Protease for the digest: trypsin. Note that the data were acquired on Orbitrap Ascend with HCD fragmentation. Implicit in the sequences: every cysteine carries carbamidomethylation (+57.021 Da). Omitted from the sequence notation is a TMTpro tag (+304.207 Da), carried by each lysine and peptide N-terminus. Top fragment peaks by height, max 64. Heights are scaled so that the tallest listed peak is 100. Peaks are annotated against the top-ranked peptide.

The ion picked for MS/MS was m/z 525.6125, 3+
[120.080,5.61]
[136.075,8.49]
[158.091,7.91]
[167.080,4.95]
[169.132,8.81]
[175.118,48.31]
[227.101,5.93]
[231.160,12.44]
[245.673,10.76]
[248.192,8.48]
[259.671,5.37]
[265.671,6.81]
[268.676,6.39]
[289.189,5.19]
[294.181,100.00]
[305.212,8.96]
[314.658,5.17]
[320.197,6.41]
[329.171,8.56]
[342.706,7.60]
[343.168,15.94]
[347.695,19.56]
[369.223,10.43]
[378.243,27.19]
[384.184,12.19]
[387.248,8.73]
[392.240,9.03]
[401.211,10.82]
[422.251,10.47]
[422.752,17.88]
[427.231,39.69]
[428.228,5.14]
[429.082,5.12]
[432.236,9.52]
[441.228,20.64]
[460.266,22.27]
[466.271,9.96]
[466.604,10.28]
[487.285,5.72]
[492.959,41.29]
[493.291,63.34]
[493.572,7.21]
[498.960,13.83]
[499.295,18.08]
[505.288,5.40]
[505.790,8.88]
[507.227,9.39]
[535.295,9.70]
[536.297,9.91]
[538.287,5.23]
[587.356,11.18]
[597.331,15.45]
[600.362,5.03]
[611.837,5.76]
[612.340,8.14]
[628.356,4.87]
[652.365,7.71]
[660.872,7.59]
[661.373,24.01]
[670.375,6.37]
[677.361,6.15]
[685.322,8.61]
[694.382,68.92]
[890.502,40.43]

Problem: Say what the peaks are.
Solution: 175.118 is y1 +R, 401.211 is y3 +PE, 597.331 is y5 +PV, 694.382 is y6 +P, 347.695 is y6++, 890.502 is y8 +PV, 231.160 is b1++ +R, 259.671 is b2++ +G, 343.168 is b3++ +S(ph), 441.228 is b5++ +PV, 158.091 is y1-NH3, 384.184 is y3-NH3, 677.361 is y6-NH3, 587.356 is b3-H3PO4, 294.181 is b3-H3PO4++, 342.706 is b4-H3PO4++, 392.240 is b5-H3PO4++, 492.959 is parent-H3PO4+++, 227.101 is int(PE), 305.212 is tag ion, 493.291 is parent-H3PO4+++ isotope

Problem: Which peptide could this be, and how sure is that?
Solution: RGS(ph)PVPPVPER - 99%